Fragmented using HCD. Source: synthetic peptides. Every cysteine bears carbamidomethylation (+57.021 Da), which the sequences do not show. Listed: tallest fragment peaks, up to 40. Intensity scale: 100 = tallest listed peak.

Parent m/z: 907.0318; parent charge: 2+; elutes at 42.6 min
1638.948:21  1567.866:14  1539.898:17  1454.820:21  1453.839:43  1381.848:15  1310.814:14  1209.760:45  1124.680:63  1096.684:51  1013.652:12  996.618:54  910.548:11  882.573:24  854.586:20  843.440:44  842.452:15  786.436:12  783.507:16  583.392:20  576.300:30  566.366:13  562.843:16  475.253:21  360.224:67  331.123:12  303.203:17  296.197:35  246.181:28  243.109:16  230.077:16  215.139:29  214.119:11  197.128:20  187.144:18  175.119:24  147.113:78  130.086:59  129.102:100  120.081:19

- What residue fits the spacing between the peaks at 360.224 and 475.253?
  The observed gap, 115.029, agrees with the residue mass of aspartate (D), 115.027.

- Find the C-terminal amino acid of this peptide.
  Lysine, K.

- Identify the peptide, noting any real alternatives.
  1. LTVLRLSVNQITDGGVK [0.99]

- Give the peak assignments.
  147.113 (y1), 246.181 (y2), 303.203 (y3), 360.224 (y4), 475.253 (y5), 576.300 (y6), 215.139 (b2), 583.392 (b5), 783.507 (b7), 882.573 (b8), 996.618 (b9), 1124.680 (b10), 562.843 (b10(2+)), 1453.839 (b13), 129.102 (y1-H2O), 130.086 (y1-NH3), 197.128 (b2-H2O), 296.197 (b3-H2O), 566.366 (b5-NH3), 187.144 (a2), 854.586 (a8), 1096.684 (a10), 214.119 (int. VN), 230.077 (int. DGG), 243.109 (int. NQ), 331.123 (int. TDGG)